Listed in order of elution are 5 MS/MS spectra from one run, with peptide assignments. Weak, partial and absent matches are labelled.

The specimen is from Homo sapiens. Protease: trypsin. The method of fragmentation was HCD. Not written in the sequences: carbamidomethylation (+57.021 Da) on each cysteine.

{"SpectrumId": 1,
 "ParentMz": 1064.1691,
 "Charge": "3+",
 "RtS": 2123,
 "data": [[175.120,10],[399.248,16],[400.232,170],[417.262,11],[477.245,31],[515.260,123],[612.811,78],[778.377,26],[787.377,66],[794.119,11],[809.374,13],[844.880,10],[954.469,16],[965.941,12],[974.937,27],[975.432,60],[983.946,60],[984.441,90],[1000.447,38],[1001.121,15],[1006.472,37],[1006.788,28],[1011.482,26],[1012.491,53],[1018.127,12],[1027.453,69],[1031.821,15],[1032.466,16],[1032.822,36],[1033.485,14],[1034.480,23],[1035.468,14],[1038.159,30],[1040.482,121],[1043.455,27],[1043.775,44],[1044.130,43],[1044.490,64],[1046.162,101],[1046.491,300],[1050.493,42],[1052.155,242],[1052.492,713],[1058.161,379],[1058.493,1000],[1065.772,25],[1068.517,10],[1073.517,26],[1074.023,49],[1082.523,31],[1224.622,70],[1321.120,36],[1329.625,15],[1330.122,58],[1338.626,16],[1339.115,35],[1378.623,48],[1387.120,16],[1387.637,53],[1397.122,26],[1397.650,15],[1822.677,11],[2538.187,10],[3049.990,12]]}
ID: RKDDSYFDRYRDSFDGRGPPGPESQSR
Reliability: 90%
Other contenders: -
From protein: Nuclear receptor coactivator 5 (NCOA5, Q9HCD5)
Species: Homo sapiens
Neutral mass: 3189.485 Da
Assigned peaks:
mz,ion
1058.49,parent-NH3+++
1058.16,parent-H2O+++
400.23,b3
515.26,b4
984.44,b15++ isotope
612.81,y12++
1224.62,y12
1027.45,b8
787.38,y15++
983.95,b15++
975.43,b15-NH3++
1074.02,y19-H2O++ isotope
477.25,y4
1082.52,y19++
974.94,b15-H2O++
778.38,y15-H2O++
1011.48,y10
1073.52,y19-H2O++
1338.63,y23++
1387.12,y24-H2O++
954.47,y9
1329.63,y23-H2O++
809.37,b12++
844.88,y16++
175.12,y1

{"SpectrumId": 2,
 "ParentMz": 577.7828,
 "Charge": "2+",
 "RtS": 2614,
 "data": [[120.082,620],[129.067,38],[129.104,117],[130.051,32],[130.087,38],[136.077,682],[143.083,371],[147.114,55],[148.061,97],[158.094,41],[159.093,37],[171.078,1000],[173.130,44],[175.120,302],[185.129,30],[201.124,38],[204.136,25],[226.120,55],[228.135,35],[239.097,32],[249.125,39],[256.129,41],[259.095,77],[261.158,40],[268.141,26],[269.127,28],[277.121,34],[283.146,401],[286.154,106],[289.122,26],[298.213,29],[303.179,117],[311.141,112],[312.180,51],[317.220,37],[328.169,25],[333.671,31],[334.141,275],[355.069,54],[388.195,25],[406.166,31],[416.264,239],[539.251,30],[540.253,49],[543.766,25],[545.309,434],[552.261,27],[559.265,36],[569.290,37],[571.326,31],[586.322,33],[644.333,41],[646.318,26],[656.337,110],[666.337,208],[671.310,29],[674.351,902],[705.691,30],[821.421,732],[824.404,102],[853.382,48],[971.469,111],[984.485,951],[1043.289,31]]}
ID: (+42.01)-QYFEEIQR
Reliability: 99%
Other contenders: -
From protein: Nuclear receptor coactivator 5 (NCOA5, Q9HCD5)
Species: Homo sapiens
Neutral mass: 1153.551 Da
Assigned peaks:
mz,ion
171.08,b1
984.49,y7
674.35,y5
821.42,y6
136.08,immonium Y
120.08,immonium F
545.31,y4
283.15,YF-CO internal
143.08,a1
175.12,y1
334.14,b2
416.26,y3
303.18,y2
311.14,YF internal
656.34,y5-H2O
286.15,y2-NH3
259.10,EE internal
158.09,y1-NH3
249.13,FE-CO internal
277.12,FE internal
406.17,FEE internal

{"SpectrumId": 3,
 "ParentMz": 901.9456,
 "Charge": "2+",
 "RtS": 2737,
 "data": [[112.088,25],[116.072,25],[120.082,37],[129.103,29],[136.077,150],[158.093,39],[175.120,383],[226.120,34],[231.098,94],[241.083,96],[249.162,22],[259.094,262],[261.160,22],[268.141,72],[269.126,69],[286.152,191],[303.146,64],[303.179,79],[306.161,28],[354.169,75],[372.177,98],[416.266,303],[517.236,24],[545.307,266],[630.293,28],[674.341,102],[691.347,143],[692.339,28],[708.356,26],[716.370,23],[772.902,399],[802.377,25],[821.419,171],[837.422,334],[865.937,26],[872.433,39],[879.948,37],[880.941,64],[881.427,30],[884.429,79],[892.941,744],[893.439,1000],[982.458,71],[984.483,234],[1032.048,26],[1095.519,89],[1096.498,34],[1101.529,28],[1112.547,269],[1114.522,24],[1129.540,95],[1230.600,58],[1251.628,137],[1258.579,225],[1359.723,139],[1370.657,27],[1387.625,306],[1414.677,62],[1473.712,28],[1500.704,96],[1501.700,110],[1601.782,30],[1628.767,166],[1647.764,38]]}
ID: EELYRQYFEEIQR
Reliability: 99%
Other contenders: -
From protein: Nuclear receptor coactivator 5 (NCOA5, Q9HCD5)
Species: Homo sapiens
Neutral mass: 1801.877 Da
Assigned peaks:
mz,ion
893.44,parent-NH3++
892.94,parent-H2O++
772.90,y11++
175.12,y1
837.42,y12++
1387.63,b10
416.27,y3
1112.55,y8
545.31,y4
259.09,b2
984.48,y7
1258.58,b9
286.15,y2-NH3
821.42,y6
1628.77,b12
136.08,immonium Y
691.35,b5
1251.63,y9-NH3
1501.70,b11 isotope
372.18,b3
1500.70,b11
241.08,b2-H2O
1129.54,b8
231.10,a2
1095.52,y8-NH3
303.18,y2
354.17,b3-H2O
1414.68,y10-NH3
158.09,y1-NH3
120.08,immonium F
112.09,immonium R-NH3
802.38,b6-NH3
517.24,b4-H2O

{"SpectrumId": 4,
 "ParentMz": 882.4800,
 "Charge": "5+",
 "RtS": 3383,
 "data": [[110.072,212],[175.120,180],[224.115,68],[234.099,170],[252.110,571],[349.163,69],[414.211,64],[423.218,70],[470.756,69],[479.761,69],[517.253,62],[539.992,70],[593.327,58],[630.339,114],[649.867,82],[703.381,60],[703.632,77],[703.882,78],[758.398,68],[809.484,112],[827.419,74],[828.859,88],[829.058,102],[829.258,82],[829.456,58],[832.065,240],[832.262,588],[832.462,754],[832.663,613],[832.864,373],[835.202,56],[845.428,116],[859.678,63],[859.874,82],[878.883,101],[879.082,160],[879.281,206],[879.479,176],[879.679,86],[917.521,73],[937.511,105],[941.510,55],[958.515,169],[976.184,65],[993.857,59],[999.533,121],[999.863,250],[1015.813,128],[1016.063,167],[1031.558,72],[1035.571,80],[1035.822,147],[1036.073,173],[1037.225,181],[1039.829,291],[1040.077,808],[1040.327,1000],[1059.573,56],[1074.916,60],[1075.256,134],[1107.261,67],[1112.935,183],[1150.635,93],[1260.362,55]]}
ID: GGHPPAIQSLINLLADN(+0.98)RYLTAEETDKIINYLRERKER
Reliability: 70%
Other contenders: GGHPPAIQSLINLLADNRYLTAEETDKIINYLRERKER via the M+1 peak, probability 15%; none of these, probability 15%
From protein: Nuclear receptor coactivator 5 (NCOA5, Q9HCD5)
Species: Homo sapiens
Neutral mass: 4407.364 Da
Assigned peaks (top candidate):
mz,ion
252.11,b3
999.86,y24+++
110.07,immonium H
879.28,parent-H2O^5 2nd isotope
175.12,y1
879.48,parent-H2O^5 3rd isotope
234.10,b3-H2O
958.52,b10
879.08,parent-H2O^5 isotope
845.43,b9
630.34,b7
809.48,y12++
878.88,parent-H2O^5
649.87,b13++
827.42,b9-H2O
917.52,y14++
539.99,y12+++
423.22,b9++
349.16,b4
479.76,b10++
470.76,b10-H2O++
758.40,b8
224.12,a3
976.18,y23+++
414.21,b9-H2O++
517.25,b6
593.33,b12++

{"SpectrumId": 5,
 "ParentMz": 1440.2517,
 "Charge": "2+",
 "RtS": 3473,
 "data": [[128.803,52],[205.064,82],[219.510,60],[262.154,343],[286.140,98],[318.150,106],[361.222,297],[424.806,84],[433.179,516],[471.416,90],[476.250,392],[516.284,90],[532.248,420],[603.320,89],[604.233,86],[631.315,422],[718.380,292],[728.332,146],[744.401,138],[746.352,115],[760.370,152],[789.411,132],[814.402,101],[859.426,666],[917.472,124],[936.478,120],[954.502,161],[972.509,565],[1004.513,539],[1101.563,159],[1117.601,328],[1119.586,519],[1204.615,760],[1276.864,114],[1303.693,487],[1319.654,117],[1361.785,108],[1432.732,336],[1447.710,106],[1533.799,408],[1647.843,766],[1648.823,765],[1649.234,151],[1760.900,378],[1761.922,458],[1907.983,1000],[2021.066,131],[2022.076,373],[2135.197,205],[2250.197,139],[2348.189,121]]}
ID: DLGM(+15.99)VVDLIFLNTEVSLSQALEDVSR
Reliability: 99%
Other contenders: -
From protein: Nuclear receptor coactivator 5 (NCOA5, Q9HCD5)
Species: Homo sapiens
Neutral mass: 2878.489 Da
Assigned peaks:
mz,ion
1907.98,y17
1647.84,y15
1204.62,y11
859.43,b8
972.51,b9
1004.51,y9
1119.59,b10
433.18,b4
1303.69,y12
631.32,b6
532.25,b5
1533.80,y14
476.25,y4
1760.90,y16
262.15,y2
1432.73,y13
1117.60,y10
361.22,y3
718.38,y6
954.50,y17++
1101.56,b10-H2O
728.33,b7-H2O
789.41,y7
2021.07,y18
917.47,y8
746.35,b7
318.15,LGM(+15.99) internal
286.14,b3
603.32,a6
205.06,GM(+15.99) internal